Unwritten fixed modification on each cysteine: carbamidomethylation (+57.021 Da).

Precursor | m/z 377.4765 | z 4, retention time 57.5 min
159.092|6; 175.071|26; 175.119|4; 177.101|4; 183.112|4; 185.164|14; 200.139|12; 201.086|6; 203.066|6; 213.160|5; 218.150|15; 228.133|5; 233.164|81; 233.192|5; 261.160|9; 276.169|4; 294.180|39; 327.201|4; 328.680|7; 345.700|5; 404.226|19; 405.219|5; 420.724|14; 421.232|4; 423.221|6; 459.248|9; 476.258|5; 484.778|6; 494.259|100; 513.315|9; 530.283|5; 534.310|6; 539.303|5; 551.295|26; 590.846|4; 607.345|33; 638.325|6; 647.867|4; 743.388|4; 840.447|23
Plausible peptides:
1. VLNIVKPNVAHFR | 99%
Elemental formula: C70H115N21O16
Calculated monoisotopic mass: 1505.8831 Da
Intensity explained: 19%
Bonds covered: 9 of 12
Organism: Cricetulus griseus
Fragment assignments: 840.447 = y(7), 185.164 = a(2), 420.724 = y(7)++, 459.248 = y(3), 484.778 = y(8)++, 534.310 = y(9)++, 530.283 = y(4), 476.258 = y(8)-NH3++, 213.160 = b(2), 743.388 = y(6), 590.846 = y(10)++, 175.119 = y(1), 647.867 = y(11)++, 327.201 = b(3)

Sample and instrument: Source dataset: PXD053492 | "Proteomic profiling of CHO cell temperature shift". Organism of origin: Cricetulus griseus. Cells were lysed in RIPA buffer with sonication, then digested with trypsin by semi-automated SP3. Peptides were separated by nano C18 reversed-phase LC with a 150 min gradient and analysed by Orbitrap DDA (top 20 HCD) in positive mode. Conditions of this sample: strain: CHO-K1 (monoclonal antibody producing); material: cells; medium: SFM-II; treatment: temperature shift to 31 °C. Peptides were generated by digestion with trypsin. Mass spectrometer Orbitrap Eclipse, fragmentation HCD.